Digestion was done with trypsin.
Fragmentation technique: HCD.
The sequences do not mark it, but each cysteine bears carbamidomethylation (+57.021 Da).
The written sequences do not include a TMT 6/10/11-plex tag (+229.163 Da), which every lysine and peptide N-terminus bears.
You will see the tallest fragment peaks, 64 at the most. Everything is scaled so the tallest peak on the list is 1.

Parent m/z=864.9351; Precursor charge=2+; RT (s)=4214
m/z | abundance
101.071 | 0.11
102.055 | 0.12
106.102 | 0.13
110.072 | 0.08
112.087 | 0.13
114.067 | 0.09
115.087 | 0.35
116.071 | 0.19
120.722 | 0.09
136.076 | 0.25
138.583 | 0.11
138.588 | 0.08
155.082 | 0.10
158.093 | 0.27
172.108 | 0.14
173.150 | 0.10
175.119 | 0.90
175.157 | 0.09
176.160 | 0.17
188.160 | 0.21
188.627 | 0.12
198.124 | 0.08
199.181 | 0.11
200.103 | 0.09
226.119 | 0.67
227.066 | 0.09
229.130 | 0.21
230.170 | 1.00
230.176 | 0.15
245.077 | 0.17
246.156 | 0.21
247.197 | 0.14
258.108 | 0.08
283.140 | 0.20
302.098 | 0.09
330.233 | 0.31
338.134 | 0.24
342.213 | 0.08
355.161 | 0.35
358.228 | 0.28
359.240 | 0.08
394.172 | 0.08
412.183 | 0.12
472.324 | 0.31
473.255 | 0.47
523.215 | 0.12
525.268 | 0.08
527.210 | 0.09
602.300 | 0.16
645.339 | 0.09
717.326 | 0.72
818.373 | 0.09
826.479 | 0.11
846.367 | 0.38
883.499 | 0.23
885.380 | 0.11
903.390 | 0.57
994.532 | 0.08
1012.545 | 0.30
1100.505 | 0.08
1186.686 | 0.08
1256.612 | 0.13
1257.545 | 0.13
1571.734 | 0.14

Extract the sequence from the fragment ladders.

The precursor has m/z 864.9351 and charge 2+, which gives a neutral mass of 1727.856 Da.

y series, read from the C-terminus, starting from water plus a proton (19.018):
y1 175.119: +156.101 = R
y2 246.156: +71.037 = A
y3 359.240: +113.084 = L/I
y4 472.324: +113.084 = L/I
y 826.479: +354.155 = a stretch of undetermined residues
y 883.499: +57.020 = G
y 1012.545: +129.046 = E
y 1256.612: +244.067 = a gap that fits D + E (order open)
Taking the last y ion from MH+ leaves 472.25 = a gap that fits D + Q, or E + N, or G + W, after taking off the terminal +229.16 (order open)

The b ladder begins at 1.007 (a proton) and is read from the N-terminus:
b1 358.228: +357.221 = Q with the terminal +229.16
b2 473.255: +115.027 = D
b3 602.300: +129.045 = E
b4 717.326: +115.026 = D
b5 846.367: +129.041 = E
b6 903.390: +57.023 = G
b 1257.545: +354.155 = a stretch of undetermined residues

So far the sequence reads QDEDEG[354.155 Da]LLAR, with masses in place of the unread parts. Mass does not tell L from I, so L stands for either.

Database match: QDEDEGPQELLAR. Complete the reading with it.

Gap 354.155 -> PQE (354.154)
Peptide mass: 1727.853 Da (calculated).

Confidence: confident
Peaks accounted for: 101.071 (Q immonium), 102.055 (E immonium), 112.087 (R-NH3 immonium), 155.082 (int. GP), 158.093 (y1-NH3), 175.119 (y1), 198.124 (int. PQ-CO), 226.119 (int. PQ), 227.066 (int. DE-H2O), 229.130 (y2-NH3), 230.170 (tag ion), 245.077 (int. DE), 246.156 (y2), 258.108 (int. QE), 283.140 (int. GPQ), 302.098 (int. DEG), 330.233 (a1), 342.213 (y3-NH3), 355.161 (int. PQE), 358.228 (b1), 359.240 (y3), 412.183 (int. EGPQ), 472.324 (y4), 473.255 (b2), 602.300 (b3), 717.326 (b4), 818.373 (a5), 826.479 (y7), 846.367 (b5), 883.499 (y8), 885.380 (b6-H2O), 903.390 (b6), 994.532 (y9-H2O), 1012.545 (y9), 1256.612 (y11), 1257.545 (b9)